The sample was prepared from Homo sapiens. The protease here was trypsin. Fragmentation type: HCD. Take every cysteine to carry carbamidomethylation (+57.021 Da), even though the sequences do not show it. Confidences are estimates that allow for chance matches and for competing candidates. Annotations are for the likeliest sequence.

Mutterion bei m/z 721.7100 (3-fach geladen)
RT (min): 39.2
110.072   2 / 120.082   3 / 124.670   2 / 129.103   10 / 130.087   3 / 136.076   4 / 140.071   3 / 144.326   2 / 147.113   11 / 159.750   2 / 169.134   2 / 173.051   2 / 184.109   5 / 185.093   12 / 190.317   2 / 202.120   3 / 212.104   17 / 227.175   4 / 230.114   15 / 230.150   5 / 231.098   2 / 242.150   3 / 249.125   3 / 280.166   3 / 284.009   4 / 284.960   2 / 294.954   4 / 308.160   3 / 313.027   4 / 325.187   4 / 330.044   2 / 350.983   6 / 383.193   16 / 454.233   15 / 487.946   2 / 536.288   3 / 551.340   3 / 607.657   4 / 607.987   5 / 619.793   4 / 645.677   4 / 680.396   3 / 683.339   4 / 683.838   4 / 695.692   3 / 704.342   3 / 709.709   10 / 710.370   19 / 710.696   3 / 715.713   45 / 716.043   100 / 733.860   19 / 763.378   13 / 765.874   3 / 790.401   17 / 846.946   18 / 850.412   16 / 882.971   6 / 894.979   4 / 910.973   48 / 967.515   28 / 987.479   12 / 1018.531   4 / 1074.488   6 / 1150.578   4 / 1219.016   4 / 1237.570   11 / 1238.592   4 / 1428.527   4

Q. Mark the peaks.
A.
ion	m/z
y1	147.113
y7	763.378
y8	850.412
y9	987.479
y11	1237.570
y12^2+	683.339
y13^2+	733.860
y14^2+	790.401
y15^2+	846.946
y17^2+	910.973
y18^2+	967.515
b2	230.114
y1-H2O	129.103
y1-NH3	130.087
b2-H2O	212.104
b3-H2O	325.187
b4-NH3	383.193
b5-NH3	454.233
b7-NH3	680.396
a2	202.120
precursor-H2O^3+	715.713
precursor-NH3^3+	716.043
int LL	227.175
int TK	230.150
int IGA	242.150
imm(H)	110.072
imm(Y)	136.076
y12^2+ M+1	683.838

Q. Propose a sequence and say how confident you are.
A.
* QTIGALLTKYSHSSMQNGVK: good

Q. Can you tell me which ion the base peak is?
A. m/z 716.043 represents precursor-NH3^3+, namely the whole peptide after loss of ammonia.

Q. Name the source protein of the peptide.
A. Sister chromatid cohesion protein DCC1 (DSCC1, Q9BVC3), residues 365 to 384.

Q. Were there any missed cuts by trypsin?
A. The missed-cleavage count is 1, with no cut after K9.